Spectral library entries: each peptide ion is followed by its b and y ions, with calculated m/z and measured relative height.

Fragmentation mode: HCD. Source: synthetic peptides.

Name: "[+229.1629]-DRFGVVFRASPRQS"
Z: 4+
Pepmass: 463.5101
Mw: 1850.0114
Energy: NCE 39
mass: [106.050, 234.108, 244.135, 251.153, 324.687, 345.197, 353.198, 390.210, 401.220, 402.732, 402.903, 426.582, 452.266, 455.593, 474.754, 487.262, 487.944, 502.948, 524.288, 525.800, 539.977, 573.823, 574.294, 602.333, 645.331, 675.867, 731.412, 804.457, 903.525]
rel_int: [35, 9, 9, 74, 5, 98, 20, 8, 9, 49, 43, 16, 88, 63, 37, 100, 15, 27, 74, 45, 22, 27, 65, 78, 66, 27, 12, 11, 10]
ann: ["y1", "y2", "y4²⁺", "b2²⁺", "b3²⁺", "b1", "b4²⁺", "y3", "y7²⁺", "b5²⁺", "b8³⁺", "b9³⁺", "b6²⁺", "b10³⁺", "y8²⁺", "y4", "b11³⁺", "y13³⁺", "y9²⁺", "b7²⁺", "b12³⁺", "y10²⁺", "y5", "y11²⁺", "y6", "y12²⁺", "b11²⁺", "b5", "b6"]

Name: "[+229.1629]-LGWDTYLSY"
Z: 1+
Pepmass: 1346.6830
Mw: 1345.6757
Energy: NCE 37
mass: [269.113, 343.254, 400.276, 586.355, 701.382, 802.430, 965.493, 1078.577, 1165.609]
rel_int: [1, 27, 32, 14, 100, 33, 18, 5, 2]
ann: ["y2", "b1", "b2", "b3", "b4", "b5", "b6", "b7", "b8"]

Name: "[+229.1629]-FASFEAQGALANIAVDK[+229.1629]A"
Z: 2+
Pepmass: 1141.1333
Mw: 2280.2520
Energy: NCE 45
mass: [377.239, 447.313, 448.276, 535.308, 562.340, 636.380, 661.408, 682.376, 732.445, 811.419, 845.529, 882.456, 959.572, 1010.514, 1030.609, 1067.536, 1138.573, 1251.657, 1322.694, 1436.737]
rel_int: [100, 72, 63, 69, 13, 4, 10, 30, 8, 53, 2, 18, 2, 10, 1, 16, 10, 2, 1, 1]
ann: ["b1", "y2", "b2", "b3", "y3", "y11²⁺", "y4", "b4", "y5", "b5", "y6", "b6", "y7", "b7", "y8", "b8", "b9", "b10", "b11", "b12"]

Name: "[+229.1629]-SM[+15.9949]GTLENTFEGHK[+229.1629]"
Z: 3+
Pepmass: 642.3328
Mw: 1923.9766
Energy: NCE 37
mass: [257.171, 285.682, 317.202, 350.203, 376.276, 423.737, 464.238, 474.261, 513.335, 521.259, 570.356, 595.804, 622.307, 699.399, 735.391, 804.898, 846.467, 864.433, 947.515, 978.476, 1061.558, 1079.524, 1190.600, 1226.592, 1608.789]
rel_int: [38, 28, 7, 9, 100, 10, 5, 4, 36, 6, 82, 2, 32, 49, 30, 2, 24, 27, 7, 12, 8, 8, 3, 1, 1]
ann: ["y2²⁺", "y3²⁺", "b1", "y4²⁺", "y1", "y5²⁺", "b2", "y6²⁺", "y2", "b3", "y3", "y8²⁺", "b4", "y4", "b5", "y12²⁺", "y5", "b6", "y6", "b7", "y7", "b8", "y8", "b9", "y12"]